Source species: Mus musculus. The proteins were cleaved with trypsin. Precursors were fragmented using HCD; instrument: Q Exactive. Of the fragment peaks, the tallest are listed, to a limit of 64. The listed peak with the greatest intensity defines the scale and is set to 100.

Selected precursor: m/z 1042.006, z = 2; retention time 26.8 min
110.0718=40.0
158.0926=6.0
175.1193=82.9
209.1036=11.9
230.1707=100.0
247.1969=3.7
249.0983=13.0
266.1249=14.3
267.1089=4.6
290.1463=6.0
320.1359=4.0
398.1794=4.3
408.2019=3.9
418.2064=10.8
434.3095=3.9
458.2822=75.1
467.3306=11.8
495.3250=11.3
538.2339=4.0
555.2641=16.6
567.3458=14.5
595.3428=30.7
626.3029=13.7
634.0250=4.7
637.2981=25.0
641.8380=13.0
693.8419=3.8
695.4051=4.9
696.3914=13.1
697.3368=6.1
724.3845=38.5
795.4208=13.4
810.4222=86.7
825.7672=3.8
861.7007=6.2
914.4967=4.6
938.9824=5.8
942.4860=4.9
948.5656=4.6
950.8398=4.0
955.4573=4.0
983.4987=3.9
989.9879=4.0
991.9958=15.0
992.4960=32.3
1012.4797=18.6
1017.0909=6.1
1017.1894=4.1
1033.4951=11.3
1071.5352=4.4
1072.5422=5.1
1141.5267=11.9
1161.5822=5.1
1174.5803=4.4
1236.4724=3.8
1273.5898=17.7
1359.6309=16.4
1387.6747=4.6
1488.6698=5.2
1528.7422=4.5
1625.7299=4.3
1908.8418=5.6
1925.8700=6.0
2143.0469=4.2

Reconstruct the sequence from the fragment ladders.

Precursor at m/z 1042.006 and 2+, hence neutral mass 2081.997 Da.

Series: y; read from: C-terminus; start: water plus a proton (19.018):
y1 175.1193: +156.1015 = R
y2 290.1463: +115.0270 = D
y3 418.2064: +128.0601 = Q
y4 555.2641: +137.0577 = H
y5 626.3029: +71.0388 = A
y6 697.3368: +71.0339 = A
y7 810.4222: +113.0854 = L/I
y9 1012.4797: +202.0575 = a mass that would fit D + S
y10 1141.5267: +129.0470 = E
y12 1359.6309: +218.1042 = a mass that would fit A + F
y13 1488.6698: +129.0389 = E
y14 1625.7299: +137.0601 = H
Interval from the last y ion to the full peptide (MH+): 457.27 = a mass that would fit D + L/I, or E + V, or M + P, after taking off the terminal +229.16

Beginning at a proton (1.007), read the b ions from the N-terminus:
b 458.2822: +457.2749 = a mass that would fit D + L/I, or E + V, or M + P, after taking off the terminal +229.16
b 595.3428: +137.0606 = H
b 724.3845: +129.0417 = E
b 795.4208: +71.0363 = A
b 942.4860: +147.0652 = F
b 1071.5352: +129.0492 = E
b 1273.5898: +202.0546 = a mass that would fit D + S
b 1528.7422: +255.1524 = a mass that would fit R + V

These singly charged ions give only part of the sequence: [457.2749]HEAFE[202.0546]LAAHQDR. L = Leu or Ile.

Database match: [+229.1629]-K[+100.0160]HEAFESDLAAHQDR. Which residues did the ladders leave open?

The gap of 457.2749 is [+229.1629]-K[+100.0160], calculated 457.274.
The gap of 202.0546 is SD, calculated 202.059.
The peptide's calculated mass is 2081.997 Da.

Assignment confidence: high, 90%
Fragment annotation:
- 110.0718: immonium H
- 158.0926: y1-NH3
- 175.1193: y1
- 209.1036: int(AH)
- 230.1707: tag ion
- 249.0983: int(HE-H2O)
- 266.1249: int(HQ)
- 267.1089: int(HE)
- 290.1463: y2
- 408.2019: int(AAHQ)
- 418.2064: y3
- 458.2822: b1
- 538.2339: y4-NH3
- 555.2641: y4
- 567.3458: a2
- 595.3428: b2
- 626.3029: y5
- 637.2981: b8^2
- 693.8419: b9^2
- 696.3914: a3
- 697.3368: y6
- 724.3845: b3
- 795.4208: b4
- 810.4222: y7
- 914.4967: a5
- 942.4860: b5
- 1012.4797: y9
- 1033.4951: prec-NH3^2
- 1071.5352: b6
- 1072.5422: b6 13C
- 1141.5267: y10
- 1273.5898: b8
- 1359.6309: y12
- 1488.6698: y13
- 1528.7422: b11
- 1625.7299: y14